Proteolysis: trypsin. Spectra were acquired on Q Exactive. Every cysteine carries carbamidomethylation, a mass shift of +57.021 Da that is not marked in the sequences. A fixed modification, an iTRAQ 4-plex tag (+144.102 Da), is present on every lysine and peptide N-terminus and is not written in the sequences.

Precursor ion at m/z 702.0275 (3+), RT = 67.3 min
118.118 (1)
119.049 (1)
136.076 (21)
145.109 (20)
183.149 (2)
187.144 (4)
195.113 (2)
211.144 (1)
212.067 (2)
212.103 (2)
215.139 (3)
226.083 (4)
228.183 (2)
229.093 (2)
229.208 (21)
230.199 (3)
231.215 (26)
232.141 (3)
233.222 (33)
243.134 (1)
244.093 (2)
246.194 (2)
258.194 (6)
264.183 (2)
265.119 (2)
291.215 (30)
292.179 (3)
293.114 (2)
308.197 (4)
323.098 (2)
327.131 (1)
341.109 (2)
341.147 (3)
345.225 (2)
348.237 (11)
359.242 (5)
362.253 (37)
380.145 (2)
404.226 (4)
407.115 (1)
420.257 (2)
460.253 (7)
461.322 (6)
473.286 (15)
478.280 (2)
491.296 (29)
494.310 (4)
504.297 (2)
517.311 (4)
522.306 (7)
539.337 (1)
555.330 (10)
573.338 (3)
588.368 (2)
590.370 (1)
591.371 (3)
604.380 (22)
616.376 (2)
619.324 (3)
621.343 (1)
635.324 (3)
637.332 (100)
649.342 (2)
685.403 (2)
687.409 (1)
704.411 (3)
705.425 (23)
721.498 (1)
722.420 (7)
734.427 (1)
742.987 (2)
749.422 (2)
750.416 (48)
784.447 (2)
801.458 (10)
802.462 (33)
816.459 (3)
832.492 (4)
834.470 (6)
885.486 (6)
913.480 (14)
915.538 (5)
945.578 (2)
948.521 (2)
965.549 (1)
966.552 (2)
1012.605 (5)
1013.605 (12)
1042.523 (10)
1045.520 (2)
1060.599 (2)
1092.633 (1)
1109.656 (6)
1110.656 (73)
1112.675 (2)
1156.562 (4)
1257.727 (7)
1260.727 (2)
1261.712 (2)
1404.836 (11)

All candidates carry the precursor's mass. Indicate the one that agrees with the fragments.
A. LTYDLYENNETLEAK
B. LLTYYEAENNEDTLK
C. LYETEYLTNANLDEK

LTYDLYENNETLEAK, choice A. Tally of matched b and y ions: 15 for A, 3 for B and 3 for C.

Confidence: 0.99
Peak labels: 136.076 (imm Y); 145.109 (whole tag); 187.144 (internal TL-CO); 215.139 (internal TL); 226.083 (internal EN-H2O); 229.093 (internal NN); 230.199 (a1); 243.134 (internal LE); 244.093 (internal EN); 258.194 (b1); 265.119 (internal TY); 291.215 (y1); 293.114 (internal YE); 345.225 (y2-NH3); 359.242 (b2); 362.253 (y2); 380.145 (internal TYD); 473.286 (y3-H2O); 491.296 (y3); 494.310 (a3); 504.297 (b3-H2O); 522.306 (b3); 604.380 (y4); 619.324 (b4-H2O); 637.332 (b4); 705.425 (y5); 722.420 (a5); 750.416 (b5); 816.459 (y6-H2O); 834.470 (y6); 885.486 (a6); 913.480 (b6); 948.521 (y7); 1042.523 (b7); 1156.562 (b8)